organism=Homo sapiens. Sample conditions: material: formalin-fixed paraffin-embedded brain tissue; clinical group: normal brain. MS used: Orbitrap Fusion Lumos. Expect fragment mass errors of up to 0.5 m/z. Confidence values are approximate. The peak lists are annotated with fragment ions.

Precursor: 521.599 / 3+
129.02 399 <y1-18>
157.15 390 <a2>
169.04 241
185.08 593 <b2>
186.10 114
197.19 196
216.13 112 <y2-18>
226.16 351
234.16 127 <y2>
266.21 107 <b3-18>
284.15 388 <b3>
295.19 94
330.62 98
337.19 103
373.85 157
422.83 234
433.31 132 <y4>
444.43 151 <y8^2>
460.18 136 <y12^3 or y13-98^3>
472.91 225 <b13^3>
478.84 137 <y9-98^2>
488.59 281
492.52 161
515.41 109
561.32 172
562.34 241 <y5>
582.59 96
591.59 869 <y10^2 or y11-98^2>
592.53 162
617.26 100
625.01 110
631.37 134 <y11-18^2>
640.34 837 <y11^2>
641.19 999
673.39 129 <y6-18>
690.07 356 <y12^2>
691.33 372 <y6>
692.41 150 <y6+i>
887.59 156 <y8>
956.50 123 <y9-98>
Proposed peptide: SPVPKS[Phospho]PVEEAKSK (confidence 0.99)
Modified residues: phosphorylation on S6
Elemental formula: C65H112N17O25P
Theoretical neutral mass: 1561.7753 Da
Intensity explained: 62%
Cleavages seen: 8 of 13
Protein match: Neurofilament medium polypeptide (NEFM, P07197)
Species: Homo sapiens